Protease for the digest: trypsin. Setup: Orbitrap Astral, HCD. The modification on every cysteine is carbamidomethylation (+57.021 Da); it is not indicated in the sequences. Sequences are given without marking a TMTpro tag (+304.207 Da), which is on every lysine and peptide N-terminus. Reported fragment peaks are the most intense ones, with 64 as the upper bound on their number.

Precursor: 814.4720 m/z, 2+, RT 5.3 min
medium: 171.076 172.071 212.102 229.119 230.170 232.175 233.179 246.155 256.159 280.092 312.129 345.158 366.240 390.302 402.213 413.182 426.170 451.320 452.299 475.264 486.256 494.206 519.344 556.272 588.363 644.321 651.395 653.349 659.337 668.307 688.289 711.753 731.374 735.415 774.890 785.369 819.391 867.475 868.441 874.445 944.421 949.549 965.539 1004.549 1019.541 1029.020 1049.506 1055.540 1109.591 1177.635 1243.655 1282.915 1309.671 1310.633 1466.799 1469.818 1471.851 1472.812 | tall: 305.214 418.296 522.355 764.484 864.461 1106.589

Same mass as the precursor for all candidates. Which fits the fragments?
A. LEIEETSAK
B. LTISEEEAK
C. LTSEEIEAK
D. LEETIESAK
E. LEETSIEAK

(C)

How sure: 0.99
Assignments:
mz,ion
305.214,cleaved tag
390.302,a1
418.296,b1
451.320,y1
519.344,b2
522.355,y2
588.363,b3-H2O
651.395,y3
735.415,b4
764.484,y4
864.461,b5
1004.549,y6-H2O
1106.589,b7
1109.591,y7
1177.635,b8